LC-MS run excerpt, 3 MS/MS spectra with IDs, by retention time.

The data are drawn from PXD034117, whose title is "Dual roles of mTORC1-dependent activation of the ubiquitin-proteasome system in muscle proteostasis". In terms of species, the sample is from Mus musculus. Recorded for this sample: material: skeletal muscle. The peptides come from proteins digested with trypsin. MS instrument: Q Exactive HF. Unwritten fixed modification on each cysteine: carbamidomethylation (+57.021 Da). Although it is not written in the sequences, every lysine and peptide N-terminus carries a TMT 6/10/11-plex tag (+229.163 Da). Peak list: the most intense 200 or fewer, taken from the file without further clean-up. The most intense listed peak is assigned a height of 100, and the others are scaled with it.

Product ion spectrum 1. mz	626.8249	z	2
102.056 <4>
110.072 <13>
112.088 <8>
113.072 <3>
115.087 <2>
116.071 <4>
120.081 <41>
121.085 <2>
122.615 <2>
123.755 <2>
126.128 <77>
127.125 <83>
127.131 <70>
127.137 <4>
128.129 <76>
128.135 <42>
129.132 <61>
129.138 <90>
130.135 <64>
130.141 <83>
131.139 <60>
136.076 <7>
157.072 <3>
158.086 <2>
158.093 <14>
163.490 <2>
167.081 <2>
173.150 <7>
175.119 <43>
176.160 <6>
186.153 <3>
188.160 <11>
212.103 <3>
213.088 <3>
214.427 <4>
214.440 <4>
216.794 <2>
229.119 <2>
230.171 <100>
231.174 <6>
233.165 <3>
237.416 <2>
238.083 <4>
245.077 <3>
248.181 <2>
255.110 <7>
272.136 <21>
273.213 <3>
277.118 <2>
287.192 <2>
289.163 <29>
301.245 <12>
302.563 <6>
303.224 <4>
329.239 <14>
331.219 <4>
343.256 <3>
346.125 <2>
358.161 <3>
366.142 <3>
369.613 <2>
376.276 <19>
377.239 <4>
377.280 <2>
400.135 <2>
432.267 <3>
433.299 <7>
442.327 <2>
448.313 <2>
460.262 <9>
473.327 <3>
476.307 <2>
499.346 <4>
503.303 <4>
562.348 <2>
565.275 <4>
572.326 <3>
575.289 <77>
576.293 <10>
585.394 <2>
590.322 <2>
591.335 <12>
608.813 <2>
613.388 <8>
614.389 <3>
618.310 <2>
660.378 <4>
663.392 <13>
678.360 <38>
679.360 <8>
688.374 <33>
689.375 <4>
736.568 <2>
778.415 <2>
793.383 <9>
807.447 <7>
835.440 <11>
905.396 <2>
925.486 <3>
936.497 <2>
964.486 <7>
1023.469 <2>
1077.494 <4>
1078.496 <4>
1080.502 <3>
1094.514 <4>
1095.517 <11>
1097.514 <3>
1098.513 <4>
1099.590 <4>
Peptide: TEDLFENR, probability 99%
Elemental formula: C51[13C]4H86N13[15N]O19; Bonds covered: 7 of 7; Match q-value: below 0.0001; Order not fixed by the main ion series: none
Peak labels:
mz,ion
102.056,imm. E
112.088,imm. R-NH3
120.081,imm. F
121.085,imm. F M+1
126.128,reporter
127.125,reporter
127.131,reporter
127.137,reporter
128.129,reporter
128.135,reporter
129.132,reporter
129.138,reporter
130.135,reporter
130.141,reporter
131.139,reporter
158.093,y1-NH3
175.119,y1
229.119,internal-DL
230.171,cleaved tag
231.174,cleaved tag M+1
245.077,internal-ED
272.136,y2-NH3
277.118,internal-FE
289.163,y2
303.224,a1
331.219,b1
358.161,internal-EDL
432.267,a2
460.262,b2
565.275,y4
575.289,b3
576.293,b3 M+1
618.310,precursor-NH3++
660.378,a4
678.360,y5
679.360,y5 M+1
688.374,b4
689.375,b4 M+1
793.383,y6
807.447,a5
835.440,b5
905.396,y7-NH3
936.497,a6
964.486,b6
Further peaks fit a co-eluting peptide: VFDTEGK [z=2] - y1 376.276, y2 433.299, b2 476.307, b3 591.335, y4 663.392, y5 778.415, y6 925.486

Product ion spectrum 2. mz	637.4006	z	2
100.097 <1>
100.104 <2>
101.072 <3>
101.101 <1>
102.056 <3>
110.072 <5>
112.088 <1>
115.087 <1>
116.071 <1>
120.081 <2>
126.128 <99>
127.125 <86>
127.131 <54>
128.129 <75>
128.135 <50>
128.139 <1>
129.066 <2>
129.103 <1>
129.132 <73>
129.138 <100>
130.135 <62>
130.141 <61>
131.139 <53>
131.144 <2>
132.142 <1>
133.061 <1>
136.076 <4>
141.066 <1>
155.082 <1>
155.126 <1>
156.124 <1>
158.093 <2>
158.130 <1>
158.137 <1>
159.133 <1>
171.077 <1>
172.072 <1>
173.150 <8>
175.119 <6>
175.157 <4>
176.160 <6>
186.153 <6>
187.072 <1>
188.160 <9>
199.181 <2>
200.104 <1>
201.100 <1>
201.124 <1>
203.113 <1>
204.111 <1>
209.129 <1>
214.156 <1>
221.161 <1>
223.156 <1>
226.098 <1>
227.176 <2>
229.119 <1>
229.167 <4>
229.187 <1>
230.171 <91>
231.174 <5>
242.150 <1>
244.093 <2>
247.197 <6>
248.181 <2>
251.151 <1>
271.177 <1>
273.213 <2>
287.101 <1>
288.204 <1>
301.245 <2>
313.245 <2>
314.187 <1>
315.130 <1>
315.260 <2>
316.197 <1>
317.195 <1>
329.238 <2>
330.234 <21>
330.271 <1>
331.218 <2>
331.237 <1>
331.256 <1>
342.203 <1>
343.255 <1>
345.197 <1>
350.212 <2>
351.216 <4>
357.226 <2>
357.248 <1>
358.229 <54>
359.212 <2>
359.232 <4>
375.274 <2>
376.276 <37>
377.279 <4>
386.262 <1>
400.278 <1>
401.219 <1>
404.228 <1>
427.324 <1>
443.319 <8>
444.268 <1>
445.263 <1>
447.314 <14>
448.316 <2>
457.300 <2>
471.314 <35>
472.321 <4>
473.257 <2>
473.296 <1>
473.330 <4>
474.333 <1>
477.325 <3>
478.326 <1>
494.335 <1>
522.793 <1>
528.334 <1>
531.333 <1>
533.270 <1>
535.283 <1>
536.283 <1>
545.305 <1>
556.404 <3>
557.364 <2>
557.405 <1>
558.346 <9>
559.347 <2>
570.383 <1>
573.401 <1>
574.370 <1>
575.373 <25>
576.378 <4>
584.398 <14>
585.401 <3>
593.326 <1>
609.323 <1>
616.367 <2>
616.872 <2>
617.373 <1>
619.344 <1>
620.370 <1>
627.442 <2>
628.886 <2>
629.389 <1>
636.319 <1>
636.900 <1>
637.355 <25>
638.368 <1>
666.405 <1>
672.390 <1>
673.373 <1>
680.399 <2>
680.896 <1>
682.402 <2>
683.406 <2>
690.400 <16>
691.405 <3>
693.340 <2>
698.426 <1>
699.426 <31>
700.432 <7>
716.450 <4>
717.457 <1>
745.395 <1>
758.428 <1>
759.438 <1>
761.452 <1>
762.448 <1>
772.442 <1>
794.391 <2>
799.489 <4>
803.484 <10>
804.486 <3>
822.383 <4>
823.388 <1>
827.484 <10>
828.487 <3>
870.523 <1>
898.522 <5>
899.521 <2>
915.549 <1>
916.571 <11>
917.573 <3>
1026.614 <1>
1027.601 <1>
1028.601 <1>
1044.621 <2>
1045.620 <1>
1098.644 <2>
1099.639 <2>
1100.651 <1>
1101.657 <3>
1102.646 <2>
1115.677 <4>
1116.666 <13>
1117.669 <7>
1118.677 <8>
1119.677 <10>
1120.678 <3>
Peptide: QLIDQAK, probability 99%
Elemental formula: C51[13C]8H102N12[15N]2O16; Bonds covered: 6 of 6; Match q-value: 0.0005; Order not fixed by the main ion series: none
Peak labels:
mz,ion
101.072,imm. Q
126.128,reporter
127.125,reporter
127.131,reporter
128.129,reporter
128.135,reporter
128.139,reporter
129.132,reporter
129.138,reporter
130.135,reporter
130.141,reporter
131.139,reporter
131.144,reporter
132.142,reporter M+1
199.181,internal-LI-CO
200.104,internal-QA
201.124,internal-ID-CO
227.176,internal-LI
229.119,internal-ID
230.171,cleaved tag
231.174,cleaved tag M+1
244.093,internal-DQ
315.130,internal-DQA
330.234,a1
331.237,a1 M+1
342.203,internal-LID
358.229,b1
359.232,b1 M+1
376.276,y1
377.279,y1 M+1
443.319,a2
447.314,y2
448.316,y2 M+1
471.314,b2
472.321,b2 M+1
556.404,a3
557.364,y3-H2O
557.405,a3 M+1
558.346,y3-NH3
559.347,y3-NH3 M+1
575.373,y3
576.378,y3 M+1
584.398,b3
585.401,b3 M+1
628.886,precursor-NH3++
629.389,precursor-NH3++ M+1
672.390,y4-H2O
673.373,y4-NH3
682.402,b4-NH3
690.400,y4
691.405,y4 M+1
699.426,b4
700.432,b4 M+1
799.489,a5
803.484,y5
804.486,y5 M+1
827.484,b5
828.487,b5 M+1
870.523,a6
898.522,b6
899.521,b6 M+1
916.571,y6
917.573,y6 M+1

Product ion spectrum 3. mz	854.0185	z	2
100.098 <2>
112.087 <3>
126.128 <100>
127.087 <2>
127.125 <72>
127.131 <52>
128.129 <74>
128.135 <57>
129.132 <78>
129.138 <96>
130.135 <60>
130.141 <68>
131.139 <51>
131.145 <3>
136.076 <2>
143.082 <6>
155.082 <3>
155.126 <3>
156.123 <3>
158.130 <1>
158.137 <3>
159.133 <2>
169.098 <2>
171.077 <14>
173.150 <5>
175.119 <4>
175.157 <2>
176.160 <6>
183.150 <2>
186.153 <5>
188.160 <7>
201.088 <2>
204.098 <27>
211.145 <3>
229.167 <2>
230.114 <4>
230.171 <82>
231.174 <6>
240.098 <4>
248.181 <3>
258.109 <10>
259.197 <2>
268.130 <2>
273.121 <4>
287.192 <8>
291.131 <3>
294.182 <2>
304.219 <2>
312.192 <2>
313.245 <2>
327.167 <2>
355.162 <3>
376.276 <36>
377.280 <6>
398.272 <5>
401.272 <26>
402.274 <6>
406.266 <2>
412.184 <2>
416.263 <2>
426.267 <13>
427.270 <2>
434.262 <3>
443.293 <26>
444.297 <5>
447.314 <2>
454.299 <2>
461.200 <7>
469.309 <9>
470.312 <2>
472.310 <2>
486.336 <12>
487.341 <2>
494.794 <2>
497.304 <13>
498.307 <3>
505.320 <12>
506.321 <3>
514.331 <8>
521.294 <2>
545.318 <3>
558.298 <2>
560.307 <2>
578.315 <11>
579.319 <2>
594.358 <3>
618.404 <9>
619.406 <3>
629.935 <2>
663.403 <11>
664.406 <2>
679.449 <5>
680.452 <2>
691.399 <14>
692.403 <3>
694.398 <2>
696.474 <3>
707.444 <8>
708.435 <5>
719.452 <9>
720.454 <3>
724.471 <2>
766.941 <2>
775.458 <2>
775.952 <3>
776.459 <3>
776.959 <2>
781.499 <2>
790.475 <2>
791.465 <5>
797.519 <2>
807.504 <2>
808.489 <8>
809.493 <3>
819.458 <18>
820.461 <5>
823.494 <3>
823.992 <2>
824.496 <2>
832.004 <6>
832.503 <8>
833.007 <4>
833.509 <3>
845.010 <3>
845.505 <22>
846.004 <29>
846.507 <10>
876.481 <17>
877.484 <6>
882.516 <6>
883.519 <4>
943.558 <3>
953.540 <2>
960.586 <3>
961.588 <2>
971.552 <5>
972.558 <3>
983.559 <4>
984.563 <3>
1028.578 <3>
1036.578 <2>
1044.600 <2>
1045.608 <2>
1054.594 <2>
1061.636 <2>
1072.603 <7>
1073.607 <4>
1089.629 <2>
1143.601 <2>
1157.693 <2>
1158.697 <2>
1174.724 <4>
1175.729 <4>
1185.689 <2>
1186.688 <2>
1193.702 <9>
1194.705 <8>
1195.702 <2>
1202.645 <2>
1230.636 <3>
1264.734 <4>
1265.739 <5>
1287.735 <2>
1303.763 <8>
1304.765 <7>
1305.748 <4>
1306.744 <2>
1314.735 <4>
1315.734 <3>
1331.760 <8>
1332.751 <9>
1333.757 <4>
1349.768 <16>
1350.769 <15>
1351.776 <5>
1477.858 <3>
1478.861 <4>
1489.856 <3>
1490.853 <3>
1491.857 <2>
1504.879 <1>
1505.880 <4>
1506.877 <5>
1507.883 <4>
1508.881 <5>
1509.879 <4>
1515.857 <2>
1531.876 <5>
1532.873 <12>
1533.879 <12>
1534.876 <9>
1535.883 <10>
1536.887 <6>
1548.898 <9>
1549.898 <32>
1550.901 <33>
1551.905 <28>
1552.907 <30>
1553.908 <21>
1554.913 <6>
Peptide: GRAPLTYTLEK, probability 99%
Elemental formula: C72[13C]8H133N17[15N]2O21; Bonds covered: 9 of 10; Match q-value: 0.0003; Order not fixed by the main ion series: P4-L5
Peak labels:
mz,ion
112.087,imm. R-NH3
126.128,reporter
127.125,reporter
127.131,reporter
128.129,reporter
128.135,reporter
129.132,reporter
129.138,reporter
130.135,reporter
130.141,reporter
131.139,reporter
131.145,reporter
136.076,imm. Y
230.171,cleaved tag
231.174,cleaved tag M+1
259.197,a1
287.192,b1
294.182,internal-PLT-H2O
312.192,internal-PLT
376.276,y1
377.280,y1 M+1
426.267,b2-NH3
427.270,b2-NH3 M+1
443.293,b2
444.297,b2 M+1
486.336,a3
487.341,a3 M+1
494.794,b7++
497.304,b3-NH3
498.307,b3-NH3 M+1
505.320,y2
506.321,y2 M+1
514.331,b3
545.318,b8++
594.358,b4-NH3
618.404,y3
619.406,y3 M+1
696.474,a5
707.444,b5-NH3
719.452,y4
720.454,y4 M+1
724.471,b5
807.504,b6-H2O
808.489,b6-NH3
809.493,b6-NH3 M+1
845.010,precursor-H2O++
845.505,precursor-NH3++
846.004,precursor-NH3++ M+1
846.507,precursor-NH3++ M+2
882.516,y5
883.519,y5 M+1
971.552,b7-NH3
972.558,b7-NH3 M+1
983.559,y6
984.563,y6 M+1
1061.636,a8
1072.603,b8-NH3
1073.607,b8-NH3 M+1
1089.629,b8
1185.689,b9-NH3
1186.688,b9-NH3 M+1
1193.702,y8
1194.705,y8 M+1
1195.702,y8 M+2
1264.734,y9
1265.739,y9 M+1
1303.763,a10
1304.765,a10 M+1
1314.735,b10-NH3
1315.734,b10-NH3 M+1
1331.760,b10